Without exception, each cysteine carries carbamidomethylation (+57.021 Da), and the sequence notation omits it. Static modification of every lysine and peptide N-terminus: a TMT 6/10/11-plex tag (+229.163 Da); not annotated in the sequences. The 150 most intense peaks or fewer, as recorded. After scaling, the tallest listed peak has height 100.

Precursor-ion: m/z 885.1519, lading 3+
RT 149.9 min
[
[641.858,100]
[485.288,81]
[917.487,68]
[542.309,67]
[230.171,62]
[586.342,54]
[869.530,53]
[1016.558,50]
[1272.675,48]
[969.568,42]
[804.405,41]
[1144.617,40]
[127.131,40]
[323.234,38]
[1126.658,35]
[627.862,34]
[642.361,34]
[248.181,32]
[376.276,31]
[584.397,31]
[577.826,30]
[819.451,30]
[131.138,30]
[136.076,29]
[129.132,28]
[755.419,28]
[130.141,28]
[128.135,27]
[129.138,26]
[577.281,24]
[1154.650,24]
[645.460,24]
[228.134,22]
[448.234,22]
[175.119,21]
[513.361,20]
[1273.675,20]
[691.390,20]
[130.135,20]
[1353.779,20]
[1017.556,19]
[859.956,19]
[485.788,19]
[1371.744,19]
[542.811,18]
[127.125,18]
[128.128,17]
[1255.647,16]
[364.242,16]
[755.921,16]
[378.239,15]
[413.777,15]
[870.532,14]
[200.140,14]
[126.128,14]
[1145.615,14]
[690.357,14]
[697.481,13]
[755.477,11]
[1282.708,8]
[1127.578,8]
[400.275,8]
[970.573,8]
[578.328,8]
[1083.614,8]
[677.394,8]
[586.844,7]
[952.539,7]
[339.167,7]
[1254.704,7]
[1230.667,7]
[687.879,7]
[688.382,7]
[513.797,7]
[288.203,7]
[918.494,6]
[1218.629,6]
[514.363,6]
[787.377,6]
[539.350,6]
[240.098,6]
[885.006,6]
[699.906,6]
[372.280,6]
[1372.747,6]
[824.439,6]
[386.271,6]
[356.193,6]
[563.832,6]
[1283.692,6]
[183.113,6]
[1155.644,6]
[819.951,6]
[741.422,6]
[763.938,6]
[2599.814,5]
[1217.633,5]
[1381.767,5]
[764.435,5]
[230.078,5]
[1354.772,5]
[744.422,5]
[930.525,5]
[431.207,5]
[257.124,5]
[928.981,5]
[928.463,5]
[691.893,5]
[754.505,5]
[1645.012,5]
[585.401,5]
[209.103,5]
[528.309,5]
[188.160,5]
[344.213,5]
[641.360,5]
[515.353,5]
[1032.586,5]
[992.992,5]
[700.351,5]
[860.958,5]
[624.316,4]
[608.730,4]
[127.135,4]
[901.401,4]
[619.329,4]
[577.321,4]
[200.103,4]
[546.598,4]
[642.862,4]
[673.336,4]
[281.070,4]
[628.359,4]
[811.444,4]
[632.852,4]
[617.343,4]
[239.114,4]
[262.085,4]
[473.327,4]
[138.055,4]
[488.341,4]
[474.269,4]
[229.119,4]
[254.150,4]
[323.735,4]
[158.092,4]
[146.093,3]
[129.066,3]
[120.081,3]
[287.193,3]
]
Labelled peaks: 175.12 y1+ +R; 288.20 y2+ +L; 448.23 y3+ +C; 577.28 y4+ +E; 690.36 y5+ +I; 804.41 y6+ +N; 917.49 y7+ +L; 1016.56 y8+ +V; 1144.62 y9+ +Q; 1272.68 y10+ +Q; 1371.74 y11+ +V; 386.27 b1+ +R; 755.48 b5+; 378.24 b5++; 969.57 b7+ +VD; 485.29 b7++; 513.80 b8++ +G; 1083.61 b9+ +G; 542.31 b9++; 1154.65 b10+ +A; 577.83 b10++; 1282.71 b11+ +Q; 641.86 b11++; 1381.77 b12+ +V; 691.39 b12++; 755.42 b13++ +Q; 819.45 b14++ +Q; 158.09 y1-NH3+; 431.21 y3-NH3+; 673.34 y5-NH3+; 787.38 y6-NH3+; 1255.65 y10-NH3+; 539.35 b3-NH3+; 952.54 b7-NH3+; 632.85 b11-H2O++; 1126.66 a10+; 1353.78 a12+; 129.07 internal GA; 200.10 internal AQ; 200.14 internal QV-CO; 228.13 internal QV; 230.08 internal DGG; 257.12 internal QQ; 356.19 internal QVQ; 230.17 whole tag; 126.13 tag reporter; 127.13 tag reporter; 127.13 tag reporter; 127.14 tag reporter; 128.13 tag reporter; 128.14 tag reporter; 129.13 tag reporter; 129.14 tag reporter; 130.14 tag reporter; 130.14 tag reporter; 131.14 tag reporter; 485.79 b7++ isotope; 542.81 b9++ isotope; 578.33 b10++ isotope; 642.36 b11++ isotope; 642.86 b11++ 2nd isotope; 691.89 b12++ isotope; 755.92 b13++ isotope; 819.95 b14++ isotope; 918.49 y7+ isotope; 970.57 b7+ isotope; 1017.56 y8+ isotope; 1145.62 y9+ isotope; 1155.64 b10+ isotope; 1273.68 y10+ isotope; 1354.77 a12+ isotope; 1372.75 y11+ isotope
First choice: RVAAQVDGGAQVQQVLNIECLR
Confidence: firm
Other candidates: none in contention
Modifications: only the fixed ones
Calculated monoisotopic mass: 2652.4333 Da
Explained intensity: 67%
Source protein: AP-2 complex subunit alpha-1 (AP2A1, O95782)
Measured neutral mass: 2652.434 Da
Residues whose order the peaks leave open: V2-Q5, V6-D7

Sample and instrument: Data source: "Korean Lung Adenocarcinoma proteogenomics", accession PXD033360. Organism(s): Homo sapiens. Recorded for this sample: material: lung tissue; clinical group: never-smoker lung adenocarcinoma without EGFR or ALK alteration; extract: tryptic peptides, high-pH reversed-phase fraction, global proteome; fraction: 16. enzyme=trypsin. The mass spectrometer used was Q Exactive, with HCD as the fragmentation method.